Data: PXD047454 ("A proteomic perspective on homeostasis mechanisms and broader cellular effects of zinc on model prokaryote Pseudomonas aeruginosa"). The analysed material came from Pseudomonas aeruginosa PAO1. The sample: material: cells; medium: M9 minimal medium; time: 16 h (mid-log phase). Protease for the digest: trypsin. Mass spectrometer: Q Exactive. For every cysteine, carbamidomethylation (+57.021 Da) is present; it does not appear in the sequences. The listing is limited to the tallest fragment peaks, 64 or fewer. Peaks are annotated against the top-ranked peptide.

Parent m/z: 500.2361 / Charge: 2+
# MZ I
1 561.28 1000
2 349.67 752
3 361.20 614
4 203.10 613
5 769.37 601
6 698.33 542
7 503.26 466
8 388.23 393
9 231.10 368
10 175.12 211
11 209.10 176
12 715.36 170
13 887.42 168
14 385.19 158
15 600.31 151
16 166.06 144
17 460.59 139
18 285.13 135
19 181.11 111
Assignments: y4 (561.28) | y5^2+ (349.67) | y2 (361.20) | a2 (203.10) | y6 (769.37) | y5 (698.33) | b2 (231.10) | y1 (175.12) | int AH (209.10) | y6^2+ (385.19) | int AH-CO (181.11)
Potential peptides:
1. TEAHAEWR	99%
Modified residues: none; Calculated mass: 998.4570 Da; Mass error: +0.7 ppm; Matched intensity: 74%; Bonds covered: 5 of 7; Source protein: Branched-chain-amino-acid aminotransferase (ilvE, O86428); Position in protein: 296-303; Taxon: Pseudomonas aeruginosa; Measured neutral mass: 998.458 Da